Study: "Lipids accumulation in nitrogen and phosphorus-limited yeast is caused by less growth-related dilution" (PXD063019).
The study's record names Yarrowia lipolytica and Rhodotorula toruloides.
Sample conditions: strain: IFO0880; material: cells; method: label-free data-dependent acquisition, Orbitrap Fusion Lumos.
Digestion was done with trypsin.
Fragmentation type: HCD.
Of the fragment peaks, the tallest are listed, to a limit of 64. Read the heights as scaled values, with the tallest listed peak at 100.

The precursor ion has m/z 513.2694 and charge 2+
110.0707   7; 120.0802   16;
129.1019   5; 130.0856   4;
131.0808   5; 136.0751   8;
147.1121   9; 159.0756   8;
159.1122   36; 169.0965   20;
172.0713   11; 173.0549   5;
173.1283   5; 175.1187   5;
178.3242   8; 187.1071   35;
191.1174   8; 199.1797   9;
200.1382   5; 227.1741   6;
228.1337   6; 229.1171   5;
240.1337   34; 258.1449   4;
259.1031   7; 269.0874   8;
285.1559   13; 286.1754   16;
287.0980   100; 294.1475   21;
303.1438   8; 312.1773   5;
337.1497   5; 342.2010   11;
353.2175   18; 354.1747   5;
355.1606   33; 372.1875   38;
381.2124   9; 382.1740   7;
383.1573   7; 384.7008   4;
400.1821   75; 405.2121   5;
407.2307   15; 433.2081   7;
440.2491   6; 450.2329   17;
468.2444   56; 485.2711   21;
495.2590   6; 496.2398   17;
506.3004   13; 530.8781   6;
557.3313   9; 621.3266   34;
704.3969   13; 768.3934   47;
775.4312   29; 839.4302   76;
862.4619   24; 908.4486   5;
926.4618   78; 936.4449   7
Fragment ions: 147.1121 -> y(1) +K | 294.1475 -> y(2) +M(ox) | 407.2307 -> y(3) +I | 506.3004 -> y(4) +V | 621.3266 -> y(5) +D | 768.3934 -> y(6) +F | 384.7008 -> y(6)^2 | 839.4302 -> y(7) +A | 926.4618 -> y(8) +S | 187.1071 -> b(2) +VS | 258.1449 -> b(3) +A | 405.2121 -> b(4) +F | 129.1019 -> y(1)-H2O | 130.0856 -> y(1)-NH3 | 557.3313 -> y(5)-CH4SO | 704.3969 -> y(6)-CH4SO | 775.4312 -> y(7)-CH4SO | 862.4619 -> y(8)-CH4SO | 908.4486 -> y(8)-H2O | 169.0965 -> b(2)-H2O | 240.1337 -> b(3)-H2O | 159.1122 -> a(2) | 433.2081 -> int. AFDV | 120.0802 -> F immonium
Match: VSAFDVIM(ox)K [high, 99%]
PTMs: oxidation on M8 | Formula: C46H76N10O14S | Precursor mass error: -2.0 ppm | Observed mass: 1024.524 Da | Order not fixed by the main ion series: none